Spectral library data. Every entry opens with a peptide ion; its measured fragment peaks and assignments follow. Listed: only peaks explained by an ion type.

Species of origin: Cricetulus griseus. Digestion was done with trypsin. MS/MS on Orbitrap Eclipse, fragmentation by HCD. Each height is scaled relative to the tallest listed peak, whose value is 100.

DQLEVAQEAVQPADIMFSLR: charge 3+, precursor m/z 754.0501
169.097,"1.6" "internal PA"
171.113,"1.6" "internal VA"
175.119,"3.4" "y1+"
200.103,"3.2" "internal AQ"
227.066,"3.5" "b2-NH3+"
228.134,"4.6" "internal VQ"
229.118,"1.7" "internal EV"
243.134,"2.3" "internal LE"
244.093,"21.1" "b2+"
258.109,"2.4" "internal QE"
284.124,"5.8" "internal PAD"
299.172,"3.0" "internal VAQ"
300.156,"1.5" "internal EVA"
329.146,"6.0" "internal AQE"
342.203,"2.5" "internal LEV"
357.177,"7.5" "b3+"
375.236,"3.6" "y3+"
397.209,"1.8" "internal PADI"
400.183,"2.9" "internal AQEA"
428.214,"4.3" "internal EVAQ"
486.220,"11.0" "b4+"
522.304,"7.8" "y4+"
525.277,"17.4" "y9++"
580.301,"12.2" "y10-H2O++"
585.289,"10.4" "b5+"
638.315,"1.6" "b6-H2O+"
653.344,"14.5" "y5+"
656.326,"7.6" "b6+"
766.428,"10.1" "y6+"
784.384,"5.3" "b7+"
881.455,"13.4" "y7+"
896.403,"1.9" "b8-NH3+"
913.427,"11.6" "b8+"
952.492,"8.9" "y8+"
966.453,"2.5" "b9-H2O+"
967.440,"3.3" "b9-NH3+"
984.464,"16.3" "b9+"
1032.526,"1.6" "y9-NH3+"
1049.545,"100.0" "y9+"
1083.531,"4.1" "b10+"
1159.593,"2.5" "y10-H2O+"
1160.579,"10.9" "y10-NH3+"
1177.603,"16.9" "y10+"
1276.671,"5.3" "y11+"
1347.707,"3.1" "y12+"
Certainty: 0.99